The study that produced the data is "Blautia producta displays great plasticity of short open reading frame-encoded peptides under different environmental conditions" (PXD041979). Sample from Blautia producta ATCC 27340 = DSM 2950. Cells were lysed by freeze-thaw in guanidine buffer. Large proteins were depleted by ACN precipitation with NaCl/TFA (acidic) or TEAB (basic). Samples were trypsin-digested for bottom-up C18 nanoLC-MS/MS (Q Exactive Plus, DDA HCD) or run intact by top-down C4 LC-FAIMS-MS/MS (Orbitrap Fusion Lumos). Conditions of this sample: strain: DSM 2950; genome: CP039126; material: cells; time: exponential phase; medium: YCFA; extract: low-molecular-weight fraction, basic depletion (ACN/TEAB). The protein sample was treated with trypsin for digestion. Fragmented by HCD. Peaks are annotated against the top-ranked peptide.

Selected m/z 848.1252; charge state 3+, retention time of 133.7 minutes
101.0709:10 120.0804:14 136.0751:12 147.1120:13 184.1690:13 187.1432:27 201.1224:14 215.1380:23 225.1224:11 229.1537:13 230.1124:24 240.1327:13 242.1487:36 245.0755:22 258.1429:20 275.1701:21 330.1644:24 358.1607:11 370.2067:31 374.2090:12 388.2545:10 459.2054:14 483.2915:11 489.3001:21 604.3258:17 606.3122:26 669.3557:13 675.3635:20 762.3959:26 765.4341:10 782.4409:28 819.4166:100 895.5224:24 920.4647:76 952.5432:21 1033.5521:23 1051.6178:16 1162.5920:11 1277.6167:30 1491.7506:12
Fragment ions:
y1 147.1120
y2 275.1701
y3 388.2545
y4 489.3001
y5 604.3258
y6 675.3635
y7 762.3959
y8 819.4166
y9 920.4647
y10 1033.5521
y11 1162.5920
y12 1277.6167
y14 1491.7506
b2 242.1487
b3 370.2067
b4 483.2915
b6 669.3557
b7 782.4409
b8 895.5224
b9 952.5432
b10 1051.6178
y2-NH3 258.1429
b2-NH3 225.1224
int TI-CO 187.1432
int VT 201.1224
int TI 215.1380
int DE 245.0755
int TID 330.1644
int IDE 358.1607
int TIDE 459.2054
imm(Q) 101.0709
Interpretation: LQQIADLLGVTIDELTGSADTIQK (near certain, 99%)
Modified residues: none | Theoretical neutral mass: 2541.3538 Da | Backbone bonds with an ion: 20 of 23 | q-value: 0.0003 | From protein: Helix-turn-helix transcriptional regulator (GXM18_17605, A0ABX6JAJ9) | Residues: 45-68 | Protein's organism: Blautia producta | Order not fixed by the main ion series: L1-Q2, A5-D6, T11-I12